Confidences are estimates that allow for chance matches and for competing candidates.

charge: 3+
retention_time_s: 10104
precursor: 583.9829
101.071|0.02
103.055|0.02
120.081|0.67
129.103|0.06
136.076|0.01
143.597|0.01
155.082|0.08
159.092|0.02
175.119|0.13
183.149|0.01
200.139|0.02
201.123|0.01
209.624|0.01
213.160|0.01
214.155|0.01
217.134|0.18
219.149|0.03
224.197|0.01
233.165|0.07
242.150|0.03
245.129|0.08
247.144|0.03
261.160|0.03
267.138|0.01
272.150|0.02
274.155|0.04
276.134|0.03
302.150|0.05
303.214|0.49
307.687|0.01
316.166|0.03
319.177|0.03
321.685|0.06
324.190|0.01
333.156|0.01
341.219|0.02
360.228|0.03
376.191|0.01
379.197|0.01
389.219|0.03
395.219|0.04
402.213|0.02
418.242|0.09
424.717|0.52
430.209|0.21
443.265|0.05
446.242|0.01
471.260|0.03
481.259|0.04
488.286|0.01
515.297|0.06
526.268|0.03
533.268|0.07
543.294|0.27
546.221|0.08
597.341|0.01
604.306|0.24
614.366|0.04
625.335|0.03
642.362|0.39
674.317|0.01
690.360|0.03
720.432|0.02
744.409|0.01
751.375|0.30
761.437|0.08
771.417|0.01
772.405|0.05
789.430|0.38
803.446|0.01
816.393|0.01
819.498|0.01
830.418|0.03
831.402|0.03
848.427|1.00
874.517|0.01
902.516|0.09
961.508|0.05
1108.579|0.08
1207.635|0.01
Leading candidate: PGFQLVFLPFADDKR, almost certain, 99%
Modified residues: none; Calculated mass: 1748.9250 Da; Backbone bonds with an ion: 13 of 14; Protein: X-ray repair cross-complementing protein 6 (XRCC6, P12956); Position in protein: 430-444; Organism: Homo sapiens
Matched peaks: 101.071 Imm-Q; 120.081 Imm-F; 143.597 y2-NH3++; 155.082 b2; 175.119 y1; 209.624 y3++; 213.160 internal-LV; 214.155 internal-QL-CO; 217.134 internal-PF-CO; 219.149 internal-VF-CO; 233.165 internal-FL-CO; 242.150 internal-QL; 245.129 internal-PF; 247.144 internal-VF; 261.160 internal-FL; 267.138 y4++; 274.155 a3; 276.134 internal-FQ; 302.150 b3; 303.214 y2; 316.166 internal-PFA; 333.156 internal-GFQ; 341.219 internal-QLV; 360.228 internal-LVF; 376.191 y6++; 389.219 internal-FQL; 402.213 a4; 418.242 y3; 424.717 y7++; 430.209 b4; 446.242 internal-GFQL; 481.259 y8++; 488.286 internal-FQLV; 515.297 a5; 526.268 b5-NH3; 533.268 y4; 543.294 b5; 546.221 internal-PFADD; 604.306 y5; 614.366 a6; 625.335 b6-NH3; 642.362 b6; 674.317 internal-PFADDK; 751.375 y6; 761.437 a7; 771.417 b7-H2O; 772.405 b7-NH3; 789.430 b7; 830.418 y7-H2O; 831.402 y7-NH3; 848.427 y7; 874.517 a8; 902.516 b8; 961.508 y8; 1108.579 y9

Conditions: The origin of the sample is Homo sapiens. Sample conditions: strain: K562; material: cytoplasmic fraction; extract: total protein; method: nanoLC-MS/MS Q Exactive Plus, data-dependent. Precursor fragmentation: HCD.